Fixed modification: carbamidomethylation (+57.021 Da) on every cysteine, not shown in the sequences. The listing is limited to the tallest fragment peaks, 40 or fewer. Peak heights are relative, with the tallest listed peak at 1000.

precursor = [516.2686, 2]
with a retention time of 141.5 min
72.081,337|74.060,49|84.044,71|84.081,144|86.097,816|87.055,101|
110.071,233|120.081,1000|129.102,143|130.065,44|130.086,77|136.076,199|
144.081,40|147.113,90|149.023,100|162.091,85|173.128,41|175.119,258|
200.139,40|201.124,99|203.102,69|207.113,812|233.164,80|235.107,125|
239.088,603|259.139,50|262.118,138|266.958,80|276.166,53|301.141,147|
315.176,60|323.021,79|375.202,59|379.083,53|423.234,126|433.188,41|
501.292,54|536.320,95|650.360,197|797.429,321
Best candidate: SFFNLFTR - very high, 99%
Modified residues: none
Formula: C50H70N12O12
Precursor error: -0.9 ppm
Matched intensity: 58%
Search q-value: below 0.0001
Organism: Schistosoma mansoni
Observed mass: 1030.523 Da
Fragment assignments: 74.060 imm(T); 86.097 imm(L/I); 87.055 imm(N); 120.081 imm(F); 175.119 y1; 207.113 a2; 235.107 b2; 259.139 y2-NH3; 262.118 internal FN; 276.166 y2; 375.202 internal FNL; 423.234 y3; 536.320 y4; 650.360 y5; 797.429 y6

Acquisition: This one is from Schistosoma mansoni. Experimental condition: material: male head; time: adult, 45 days after mouse infection; sex: male. enzyme=trypsin.